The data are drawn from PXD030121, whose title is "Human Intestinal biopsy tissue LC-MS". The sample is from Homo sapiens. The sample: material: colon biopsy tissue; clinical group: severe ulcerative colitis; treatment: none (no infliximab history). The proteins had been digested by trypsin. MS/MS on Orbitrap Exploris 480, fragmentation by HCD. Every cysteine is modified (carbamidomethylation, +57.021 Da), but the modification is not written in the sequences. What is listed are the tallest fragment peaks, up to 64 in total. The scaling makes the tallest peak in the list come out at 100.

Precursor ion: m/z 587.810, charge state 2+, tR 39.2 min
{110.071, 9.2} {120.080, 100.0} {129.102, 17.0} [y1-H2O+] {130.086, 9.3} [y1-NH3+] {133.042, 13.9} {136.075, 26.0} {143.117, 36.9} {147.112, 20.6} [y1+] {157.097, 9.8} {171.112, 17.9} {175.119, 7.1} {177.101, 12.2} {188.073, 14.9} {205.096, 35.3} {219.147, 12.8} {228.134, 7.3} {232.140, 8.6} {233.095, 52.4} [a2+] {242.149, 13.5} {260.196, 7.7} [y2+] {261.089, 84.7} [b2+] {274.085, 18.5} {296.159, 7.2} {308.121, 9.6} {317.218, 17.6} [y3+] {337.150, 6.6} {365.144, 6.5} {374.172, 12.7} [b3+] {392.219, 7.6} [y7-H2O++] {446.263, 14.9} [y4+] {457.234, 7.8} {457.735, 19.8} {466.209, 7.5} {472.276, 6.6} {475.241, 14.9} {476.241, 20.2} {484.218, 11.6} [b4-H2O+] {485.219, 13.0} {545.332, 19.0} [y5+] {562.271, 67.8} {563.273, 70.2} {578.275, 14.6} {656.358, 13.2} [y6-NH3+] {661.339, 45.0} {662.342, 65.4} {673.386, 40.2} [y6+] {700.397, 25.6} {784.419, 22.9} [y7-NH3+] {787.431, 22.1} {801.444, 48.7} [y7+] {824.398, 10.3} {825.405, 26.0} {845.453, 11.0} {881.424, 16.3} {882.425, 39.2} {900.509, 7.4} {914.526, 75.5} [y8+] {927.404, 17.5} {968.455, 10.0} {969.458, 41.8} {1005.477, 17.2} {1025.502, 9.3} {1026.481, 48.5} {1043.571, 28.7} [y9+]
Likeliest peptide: MELQQVEGLK - 99%
Modified residues: none
Calculated monoisotopic mass: 1173.6064 Da
Matched intensity: 33%
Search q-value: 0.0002
From protein: RUN and FYVE domain-containing protein 1 (RUFY1, Q96T51)
Taxon: Homo sapiens
Observed mass: 1173.605 Da
Order taken from the database: none
Probable co-eluting peptide: FGSGYVSGWGR (2+, m/z 586.77): y1+ 175.119, b2+ 205.096, y2+ 232.140, y4+ 475.241, y5+ 562.271, y6+ 661.339, y7+ 824.398, y8+ 881.424, y9+ 968.455